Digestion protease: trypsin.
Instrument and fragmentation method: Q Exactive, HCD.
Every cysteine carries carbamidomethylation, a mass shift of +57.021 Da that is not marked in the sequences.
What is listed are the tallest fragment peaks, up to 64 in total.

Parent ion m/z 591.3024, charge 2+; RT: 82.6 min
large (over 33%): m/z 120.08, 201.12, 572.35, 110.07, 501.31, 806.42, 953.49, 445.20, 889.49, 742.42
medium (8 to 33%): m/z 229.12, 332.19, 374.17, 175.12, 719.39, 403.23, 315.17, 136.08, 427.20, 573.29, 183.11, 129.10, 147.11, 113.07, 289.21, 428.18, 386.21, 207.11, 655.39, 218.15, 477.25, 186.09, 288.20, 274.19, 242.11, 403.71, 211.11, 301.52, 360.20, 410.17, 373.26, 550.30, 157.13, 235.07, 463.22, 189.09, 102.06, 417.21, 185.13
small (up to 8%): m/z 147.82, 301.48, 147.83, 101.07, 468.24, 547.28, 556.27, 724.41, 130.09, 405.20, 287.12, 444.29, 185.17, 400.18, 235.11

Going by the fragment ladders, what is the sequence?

Neutral mass 1180.590 Da (precursor m/z 591.3024, 2+).

y ladder (C-terminus first), start = water + proton (19.018):
y1 175.12: +156.10 = R
y2 274.19: +99.07 = V
y3 373.26: +99.07 = V
y4 444.29: +71.03 = A
y5 501.31: +57.02 = G
y6 572.35: +71.04 = A
y7 719.39: +147.04 = M(+15.99)
y8 806.42: +87.03 = S
y9 953.49: +147.07 = F
Delta mass, final y ion to intact peptide (MH+): 228.11 = possibly D + L/I, or E + V, or M + P (order not shown)

The b series goes from the N-terminus, and its starting value is a proton (1.007):
b2 229.12: +228.11 = possibly D + L/I, or E + V, or M + P (order not shown)
b4 463.22: +234.10 = possibly A + Y, or F + S, or H + P (order not shown)

These singly charged ions give only part of the sequence: [gap 228.11]FSM[Oxidation]AGAVVR.

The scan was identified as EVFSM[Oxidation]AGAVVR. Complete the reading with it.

The gap of 228.11 is EV, calculated 228.111.
Total: 1180.591 Da calculated, 1180.590 Da from the precursor.

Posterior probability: 99%
Annotation: [(120.08, "imm F"), (201.12, "a2"), (572.35, "y6"), (501.31, "y5"), (806.42, "y8"), (953.49, "y9"), (889.49, "y9-CH4SO"), (742.42, "y8-CH4SO"), (229.12, "b2"), (175.12, "y1"), (719.39, "y7"), (207.11, "internal FS-CO"), (655.39, "y7-CH4SO"), (477.25, "y9++"), (274.19, "y2"), (403.71, "y8++"), (211.11, "b2-H2O"), (360.20, "y7++"), (373.26, "y3"), (235.07, "internal SM[Oxidation]"), (463.22, "b4"), (102.06, "a1"), (468.24, "y9-H2O++"), (444.29, "y4"), (235.11, "internal FS")]